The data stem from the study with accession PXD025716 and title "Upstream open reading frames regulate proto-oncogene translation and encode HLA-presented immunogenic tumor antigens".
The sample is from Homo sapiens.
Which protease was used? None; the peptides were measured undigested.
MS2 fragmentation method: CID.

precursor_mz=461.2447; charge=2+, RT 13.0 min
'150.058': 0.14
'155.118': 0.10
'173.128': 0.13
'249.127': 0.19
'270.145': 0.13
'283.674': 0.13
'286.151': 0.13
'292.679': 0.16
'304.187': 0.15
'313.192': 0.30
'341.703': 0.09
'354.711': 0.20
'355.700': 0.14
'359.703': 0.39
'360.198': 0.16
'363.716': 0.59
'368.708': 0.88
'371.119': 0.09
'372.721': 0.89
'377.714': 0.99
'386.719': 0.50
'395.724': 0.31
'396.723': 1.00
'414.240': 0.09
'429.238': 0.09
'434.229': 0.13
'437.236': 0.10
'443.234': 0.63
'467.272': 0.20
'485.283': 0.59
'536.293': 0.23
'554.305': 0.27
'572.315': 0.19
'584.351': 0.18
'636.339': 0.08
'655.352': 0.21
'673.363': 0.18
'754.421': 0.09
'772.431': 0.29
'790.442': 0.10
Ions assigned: y1 = 150.058, y2 = 249.127, y6 = 636.339, y7++ = 396.723, b2 = 286.151, b4 = 485.283, b5 = 572.315, b6 = 673.363, b7 = 772.431, b7++ = 386.719, b4-H2O = 467.272, b5-H2O = 554.305, b6-H2O = 655.352, b7-H2O = 754.421, b7-H2O++ = 377.714
Proposed peptide: ERAKSTVM
Confidence: 0.99
Competing matches: -
Mass error: -0.1 ppm
Source protein: Small integral membrane protein 24 (SMIM24, O75264)
Protein's organism: Homo sapiens
Neutral mass: 920.475 Da
Residues whose order the peaks leave open: A3-K4